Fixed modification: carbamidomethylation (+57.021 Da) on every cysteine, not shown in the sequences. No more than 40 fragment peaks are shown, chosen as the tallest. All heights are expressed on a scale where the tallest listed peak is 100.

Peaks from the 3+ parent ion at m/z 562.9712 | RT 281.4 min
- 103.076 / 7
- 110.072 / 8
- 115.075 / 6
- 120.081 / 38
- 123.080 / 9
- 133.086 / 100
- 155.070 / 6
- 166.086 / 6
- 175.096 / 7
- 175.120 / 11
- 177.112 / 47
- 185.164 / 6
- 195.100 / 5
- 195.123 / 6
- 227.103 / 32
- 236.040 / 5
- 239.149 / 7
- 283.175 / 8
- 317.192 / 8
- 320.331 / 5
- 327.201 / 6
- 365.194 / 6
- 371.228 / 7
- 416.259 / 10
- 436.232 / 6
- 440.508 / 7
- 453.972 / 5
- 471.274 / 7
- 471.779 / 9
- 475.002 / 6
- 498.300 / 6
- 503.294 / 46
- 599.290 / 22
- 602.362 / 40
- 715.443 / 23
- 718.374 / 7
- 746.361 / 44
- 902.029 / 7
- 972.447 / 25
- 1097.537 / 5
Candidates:
#1 HNIAYFPQ[+0.9840]IVSVAAR	99%
Modified residues: deamidation on Q8; Elemental formula: C78H119N21O21; Calculated mass: 1685.8889 Da; Error: +1.7 ppm; Matched intensity: 52%; Cleavages seen: 10 of 14; Protein's organism: Homo sapiens; Precursor neutral mass: 1685.892 Da; Stretches of unproven order: H1-I3, P7-Q8
Explained peaks:
- 103.076 / 7 (?)
- 110.072 / 8 (Imm-H)
- 115.075 / 6 (?)
- 120.081 / 38 (Imm-F)
- 123.080 / 9 (?)
- 133.086 / 100 (?)
- 155.070 / 6 (?)
- 166.086 / 6 (?)
- 175.096 / 7 (?)
- 175.120 / 11 (y(1))
- 177.112 / 47 (?)
- 185.164 / 6 (?)
- 195.100 / 5 (?)
- 195.123 / 6 (?)
- 227.103 / 32 (int(PQ[+0.9840]))
- 236.040 / 5 (?)
- 239.149 / 7 (?)
- 283.175 / 8 (?)
- 317.192 / 8 (y(3))
- 320.331 / 5 (?)
- 327.201 / 6 (?)
- 365.194 / 6 (b(3))
- 371.228 / 7 (?)
- 416.259 / 10 (y(4))
- 436.232 / 6 (b(4))
- 440.508 / 7 (?)
- 453.972 / 5 (?)
- 471.274 / 7 (y(9) 2+)
- 471.779 / 9 (?)
- 475.002 / 6 (?)
- 498.300 / 6 (?)
- 503.294 / 46 (y(5))
- 599.290 / 22 (b(5))
- 602.362 / 40 (y(6))
- 715.443 / 23 (y(7))
- 718.374 / 7 (?)
- 746.361 / 44 (b(6))
- 902.029 / 7 (?)
- 972.447 / 25 (b(8))
- 1097.537 / 5 (?)

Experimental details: The sample was obtained from Homo sapiens. The sample: extract: multidrug inhibitor bead kinase enrichment; method: 2 m monolithic silica-C18 column, Q Exactive. Digested with trypsin. Tandem mass spectra were obtained by HCD.